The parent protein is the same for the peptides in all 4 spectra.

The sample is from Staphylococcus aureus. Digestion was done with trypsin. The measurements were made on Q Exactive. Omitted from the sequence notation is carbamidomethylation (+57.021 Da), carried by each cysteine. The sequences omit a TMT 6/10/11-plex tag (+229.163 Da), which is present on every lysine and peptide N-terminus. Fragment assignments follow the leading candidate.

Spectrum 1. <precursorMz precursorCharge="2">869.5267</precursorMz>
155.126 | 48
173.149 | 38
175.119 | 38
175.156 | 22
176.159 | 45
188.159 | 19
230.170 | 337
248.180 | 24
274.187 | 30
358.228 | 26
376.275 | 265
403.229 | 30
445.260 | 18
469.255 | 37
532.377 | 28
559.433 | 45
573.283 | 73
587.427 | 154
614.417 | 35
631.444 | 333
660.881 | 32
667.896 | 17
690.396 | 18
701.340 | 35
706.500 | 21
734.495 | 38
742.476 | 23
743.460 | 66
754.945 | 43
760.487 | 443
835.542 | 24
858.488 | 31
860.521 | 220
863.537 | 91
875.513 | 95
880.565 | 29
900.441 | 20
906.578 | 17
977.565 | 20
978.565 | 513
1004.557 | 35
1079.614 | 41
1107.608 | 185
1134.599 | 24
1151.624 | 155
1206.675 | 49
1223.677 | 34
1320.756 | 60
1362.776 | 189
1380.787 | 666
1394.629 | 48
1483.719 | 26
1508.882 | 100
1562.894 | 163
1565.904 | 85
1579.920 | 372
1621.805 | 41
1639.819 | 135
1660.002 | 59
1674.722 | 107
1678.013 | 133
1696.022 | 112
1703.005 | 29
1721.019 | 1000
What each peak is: 978.565 [b(4)], 760.487 [y(4)], 230.170 [tag ion], 631.444 [y(3)], 376.275 [y(1)], 860.521 [precursor-H2O^2], 1362.776 [b(7)], 1107.608 [b(5)], 1151.624 [y(7)], 587.427 [b(1)], 875.513 [y(5)], 863.537 [b(3)], 743.460 [y(4)-NH3], 1206.675 [b(6)], 559.433 [a(1)], 1079.614 [a(5)], 734.495 [b(2)], 1004.557 [y(6)], 614.417 [y(3)-NH3], 858.488 [y(5)-NH3], 532.377 [y(2)], 835.542 [a(3)], 1134.599 [y(7)-NH3], 742.476 [y(4)-H2O], 706.500 [a(2)]
Ranking:
1. KFEDEVRK (confidence 99%)

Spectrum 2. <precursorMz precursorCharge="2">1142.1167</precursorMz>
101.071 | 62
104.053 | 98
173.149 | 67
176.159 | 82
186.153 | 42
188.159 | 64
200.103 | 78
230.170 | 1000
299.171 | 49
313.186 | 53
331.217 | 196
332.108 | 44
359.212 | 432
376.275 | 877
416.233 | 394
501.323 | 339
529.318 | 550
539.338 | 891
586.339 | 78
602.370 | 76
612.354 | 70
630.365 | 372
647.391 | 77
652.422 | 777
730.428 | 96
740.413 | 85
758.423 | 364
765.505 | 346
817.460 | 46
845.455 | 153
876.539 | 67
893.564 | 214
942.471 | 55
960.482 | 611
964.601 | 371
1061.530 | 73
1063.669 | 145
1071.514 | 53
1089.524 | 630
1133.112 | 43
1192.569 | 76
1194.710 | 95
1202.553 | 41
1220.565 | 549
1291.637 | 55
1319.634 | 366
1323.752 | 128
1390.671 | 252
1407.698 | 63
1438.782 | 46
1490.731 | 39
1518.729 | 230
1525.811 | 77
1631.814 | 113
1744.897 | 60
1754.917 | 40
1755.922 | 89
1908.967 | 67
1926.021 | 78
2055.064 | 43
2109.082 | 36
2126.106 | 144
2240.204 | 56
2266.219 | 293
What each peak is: 230.170 [tag ion], 539.338 [y(2)], 376.275 [y(1)], 652.422 [y(3)], 1089.524 [b(8)], 960.482 [b(7)], 529.318 [b(3)], 1220.565 [b(9)], 359.212 [b(1)], 416.233 [b(2)], 630.365 [b(4)], 964.601 [y(6)], 1319.634 [b(10)], 758.423 [b(5)], 765.505 [y(4)], 501.323 [a(3)], 1390.671 [b(11)], 1518.729 [b(12)], 893.564 [y(5)], 331.217 [a(1)], 845.455 [b(6)], 1063.669 [y(7)], 1323.752 [y(9)], 1631.814 [b(13)], 104.053 [M immonium], 730.428 [a(5)], 1194.710 [y(8)], 740.413 [b(5)-H2O], 200.103 [int AQ], 1525.811 [y(11)], 1192.569 [a(9)], 602.370 [a(4)], 1061.530 [a(8)], 612.354 [b(4)-H2O], 876.539 [y(5)-NH3], 101.071 [Q immonium], 1744.897 [b(14)], 942.471 [b(7)-H2O], 1291.637 [a(10)], 1071.514 [b(8)-H2O], 313.186 [int AQI], 299.171 [int VAQ], 1438.782 [y(10)], 817.460 [a(6)], 332.108 [int SDE], 1133.112 [precursor-H2O^2], 1202.553 [b(9)-H2O], 1754.917 [y(13)], 1490.731 [a(12)]
Ranking:
1. EGLTQSDEMVAQILYK (confidence 99%)

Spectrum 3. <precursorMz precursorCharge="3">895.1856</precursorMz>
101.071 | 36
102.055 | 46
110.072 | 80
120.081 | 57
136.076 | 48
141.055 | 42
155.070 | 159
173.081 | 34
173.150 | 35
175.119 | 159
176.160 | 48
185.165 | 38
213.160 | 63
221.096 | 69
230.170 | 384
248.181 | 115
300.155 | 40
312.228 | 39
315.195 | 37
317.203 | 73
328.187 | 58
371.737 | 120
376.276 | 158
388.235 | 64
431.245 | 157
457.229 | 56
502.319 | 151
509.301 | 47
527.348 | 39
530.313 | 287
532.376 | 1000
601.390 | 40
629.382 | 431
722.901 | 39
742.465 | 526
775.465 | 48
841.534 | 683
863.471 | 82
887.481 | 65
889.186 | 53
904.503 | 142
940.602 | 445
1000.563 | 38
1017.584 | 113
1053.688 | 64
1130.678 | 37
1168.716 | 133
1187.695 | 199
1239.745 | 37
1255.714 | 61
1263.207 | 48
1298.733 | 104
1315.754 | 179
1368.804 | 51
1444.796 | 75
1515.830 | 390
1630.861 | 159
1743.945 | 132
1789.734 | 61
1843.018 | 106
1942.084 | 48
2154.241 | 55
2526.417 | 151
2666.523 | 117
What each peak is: 532.376 [y(2)], 841.534 [b(6)], 742.465 [b(5)], 940.602 [b(7)], 629.382 [b(4)], 1515.830 [y(11)], 230.170 [tag ion], 530.313 [b(3)], 1187.695 [y(8)], 1315.754 [y(9)], 175.119 [y(1)], 1630.861 [y(12)], 431.245 [b(2)], 502.319 [a(3)], 904.503 [y(5)], 1168.716 [b(9)], 1743.945 [y(13)], 1017.584 [y(6)], 1843.018 [y(14)], 1298.733 [y(9)-NH3], 863.471 [y(13)-H2O^2], 1444.796 [y(10)], 317.203 [b(1)], 887.481 [y(5)-NH3], 388.235 [y(4)^2], 1053.688 [b(8)], 213.160 [int VL], 328.187 [int VID], 2154.241 [y(17)], 889.186 [precursor-H2O^3], 1368.804 [b(11)], 1942.084 [y(15)], 775.465 [y(4)], 509.301 [y(6)^2], 102.055 [E immonium], 300.155 [int IDA], 601.390 [a(4)], 722.901 [y(10)^2], 312.228 [int VVL], 1000.563 [y(6)-NH3], 185.165 [int VL-CO], 1239.745 [b(10)], 1130.678 [y(7)], 101.071 [Q immonium]
Ranking:
1. SNVVLVVIDAEQGIIEQDKR (confidence 99%)

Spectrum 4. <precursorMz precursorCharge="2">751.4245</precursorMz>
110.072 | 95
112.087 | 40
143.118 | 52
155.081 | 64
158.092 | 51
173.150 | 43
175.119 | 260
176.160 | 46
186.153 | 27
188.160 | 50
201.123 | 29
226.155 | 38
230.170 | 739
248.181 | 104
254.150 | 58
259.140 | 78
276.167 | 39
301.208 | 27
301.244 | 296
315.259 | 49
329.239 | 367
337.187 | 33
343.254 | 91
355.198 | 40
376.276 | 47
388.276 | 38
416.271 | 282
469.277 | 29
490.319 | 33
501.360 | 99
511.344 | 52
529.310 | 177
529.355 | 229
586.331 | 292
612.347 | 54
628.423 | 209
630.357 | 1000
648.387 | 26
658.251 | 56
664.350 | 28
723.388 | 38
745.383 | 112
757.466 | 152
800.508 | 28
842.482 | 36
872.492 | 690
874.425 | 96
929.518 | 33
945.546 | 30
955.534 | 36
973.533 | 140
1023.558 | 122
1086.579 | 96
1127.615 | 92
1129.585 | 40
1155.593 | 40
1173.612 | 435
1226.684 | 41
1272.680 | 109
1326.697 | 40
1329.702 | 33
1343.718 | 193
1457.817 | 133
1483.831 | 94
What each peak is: 630.357 [y(6)], 230.170 [tag ion], 872.492 [b(6)], 1173.612 [y(11)], 329.239 [b(1)], 301.244 [a(1)], 416.271 [b(2)], 175.119 [y(1)], 529.355 [b(3)], 628.423 [b(4)], 529.310 [y(5)], 757.466 [b(5)], 973.533 [b(7)], 745.383 [y(7)], 501.360 [a(3)], 874.425 [y(8)], 1086.579 [y(10)], 1127.615 [b(9)], 259.140 [y(2)-NH3], 155.081 [int PG], 254.150 [int PGV], 612.347 [y(6)-H2O], 511.344 [b(3)-H2O], 158.092 [y(1)-NH3], 1226.684 [b(10)], 112.087 [R-NH3 immonium], 355.198 [int TPGV], 1155.593 [y(11)-H2O], 276.167 [y(2)], 388.276 [a(2)], 955.534 [b(7)-H2O], 945.546 [a(7)], 201.123 [int SI]
Ranking:
1. VSIVEDTPGVTR (confidence 99%)

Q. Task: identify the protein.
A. GTPase Der (der, P64059).

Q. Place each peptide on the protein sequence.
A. VSIVEDTPGVTR (28-39), EGLTQSDEMVAQILYK (94-109), SNVVLVVIDAEQGIIEQDKR (258-277), KFEDEVRK (308-315).

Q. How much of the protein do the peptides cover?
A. Residues covered: 56; residues in the protein: 436; coverage: 13%.